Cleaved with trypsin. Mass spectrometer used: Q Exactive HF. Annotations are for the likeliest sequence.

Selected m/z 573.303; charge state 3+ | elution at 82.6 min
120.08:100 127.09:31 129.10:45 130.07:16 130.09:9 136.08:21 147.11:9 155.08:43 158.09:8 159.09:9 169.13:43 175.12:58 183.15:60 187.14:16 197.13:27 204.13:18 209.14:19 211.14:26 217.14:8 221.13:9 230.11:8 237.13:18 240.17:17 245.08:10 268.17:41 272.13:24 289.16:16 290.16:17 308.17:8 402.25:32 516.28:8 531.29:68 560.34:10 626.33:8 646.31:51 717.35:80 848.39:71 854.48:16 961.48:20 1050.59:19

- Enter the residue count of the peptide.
  Its length is 15 residues.

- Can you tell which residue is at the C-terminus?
  R, arginine.

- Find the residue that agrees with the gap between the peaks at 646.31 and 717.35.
  Difference 71.04, in line with alanine (A) (residue mass 71.04).

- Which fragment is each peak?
  120.08 -> immonium F | 717.35 -> y6 | 848.39 -> y7 | 531.29 -> y4 | 183.15 -> internal PI-28 | 175.12 -> y1 | 646.31 -> y5 | 155.08 -> b2 | 268.17 -> b3 | 402.25 -> y3 | 127.09 -> a2 | 211.14 -> internal PI | 272.13 -> y2-17 | 961.48 -> y8 | 240.17 -> a3 | 289.16 -> y2 | 245.08 -> internal DE | 626.33 -> b6-18 | 516.28 -> b5 | 158.09 -> y1-17 | 230.11 -> internal TQ

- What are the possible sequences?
  GPIFTQLLMADEINR
How sure: very high, 99%

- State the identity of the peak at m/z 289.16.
  The ion y2 accounts for m/z 289.16: the last 2 residues (NR), charge 1+.

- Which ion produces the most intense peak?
  The m/z 120.08 peak is immonium F, meaning the immonium ion of phenylalanine.

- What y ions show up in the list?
  y1, y2, y3, y4, y5, y6, y7 and y8.

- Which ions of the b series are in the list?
  b2, b3 and b5.